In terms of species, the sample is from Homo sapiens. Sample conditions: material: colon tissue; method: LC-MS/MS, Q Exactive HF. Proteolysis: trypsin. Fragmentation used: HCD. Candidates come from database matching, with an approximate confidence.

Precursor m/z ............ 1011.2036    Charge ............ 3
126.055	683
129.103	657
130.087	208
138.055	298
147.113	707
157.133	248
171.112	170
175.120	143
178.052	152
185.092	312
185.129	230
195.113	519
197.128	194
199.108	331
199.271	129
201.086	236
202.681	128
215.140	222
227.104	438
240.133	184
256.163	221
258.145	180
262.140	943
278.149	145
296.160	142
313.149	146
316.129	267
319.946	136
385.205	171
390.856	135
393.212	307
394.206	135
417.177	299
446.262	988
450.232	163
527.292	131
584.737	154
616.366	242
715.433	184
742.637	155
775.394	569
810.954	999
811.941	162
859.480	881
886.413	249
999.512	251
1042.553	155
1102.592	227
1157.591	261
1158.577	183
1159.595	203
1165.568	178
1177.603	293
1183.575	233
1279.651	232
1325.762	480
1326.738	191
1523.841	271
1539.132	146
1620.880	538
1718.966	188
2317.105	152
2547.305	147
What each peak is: 147.11 y1 +K, 262.14 y2 +D, 446.26 y4 +AI, 616.37 y6 +GI, 715.43 y7 +V, 1325.76 y13, 1523.84 y15 +PT, 1620.88 y16 +P, 810.95 y16++, 859.48 y17++ +P, 258.15 b2 +EK, 886.41 b7, 999.51 b8 +L, 129.10 y1-H2O, 130.09 y1-NH3, 240.13 b2-H2O, 185.09 b3-NH3++, 1183.58 b10-H2O, 157.13 internal IA-CO, 171.11 internal AV, 185.13 internal IA, 195.11 internal PP, 197.13 internal LT-H2O, 199.11 internal PT, 215.14 internal LT, 278.15 internal PPT-H2O, 296.16 internal PPT, 313.15 internal PSQ, 393.21 internal PPPT
Potential peptides:
#1 EKQEEELLTTLPPPTPSQINAVGIAIDK: strong, 90%
Modified residues: none
Calculated mass: 3030.6125 Da
Precursor mass error: -7.8 ppm
Intensity explained: 60%
Protein: Terminal uridylyltransferase 7 (TUT7, Q5VYS8)
Location: 274-301
Taxon: Homo sapiens
Measured neutral mass: 3030.589 Da